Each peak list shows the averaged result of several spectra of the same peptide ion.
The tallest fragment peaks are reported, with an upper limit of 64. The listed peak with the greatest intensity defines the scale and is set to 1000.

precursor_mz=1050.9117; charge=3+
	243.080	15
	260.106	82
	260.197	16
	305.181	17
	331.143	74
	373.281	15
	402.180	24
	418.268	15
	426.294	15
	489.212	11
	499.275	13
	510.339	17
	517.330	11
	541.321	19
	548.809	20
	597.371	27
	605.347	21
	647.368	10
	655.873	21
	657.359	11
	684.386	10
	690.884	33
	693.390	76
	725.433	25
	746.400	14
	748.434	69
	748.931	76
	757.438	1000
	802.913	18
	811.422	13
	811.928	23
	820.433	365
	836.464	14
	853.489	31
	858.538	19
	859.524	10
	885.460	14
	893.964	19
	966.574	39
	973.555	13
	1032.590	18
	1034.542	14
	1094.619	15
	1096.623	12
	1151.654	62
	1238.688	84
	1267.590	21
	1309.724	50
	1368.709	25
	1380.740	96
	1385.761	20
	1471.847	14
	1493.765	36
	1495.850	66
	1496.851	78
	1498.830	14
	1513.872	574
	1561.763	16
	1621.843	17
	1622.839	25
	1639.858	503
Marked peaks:
260.20 → y2
373.28 → y3
510.34 → y4
597.37 → y5
725.43 → y6
966.57 → y8
1151.65 → y10
1238.69 → y11
1309.72 → y12
690.88 → y13++
1639.86 → y15
820.43 → y15++
746.40 → y14-NH3++
1621.84 → y15-H2O
1622.84 → y15-NH3
811.42 → y15-H2O++
811.93 → y15-NH3++
331.14 → MQA internal
402.18 → MQAA internal
Ranking:
1. LLN[Deamidated]LLREQFNLRMQAASGQLQQSHLLK	0.55
2. LLNLLREQFN[Deamidated]LRMQAASGQLQQSHLLK	0.40
Positional isomers that this scan does not fully resolve.
Source protein: Large ribosomal subunit protein uL29 (rpmC, P0A7M6); Protein positions: 18-44

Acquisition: Sample species: Escherichia coli. Fragmented by HCD.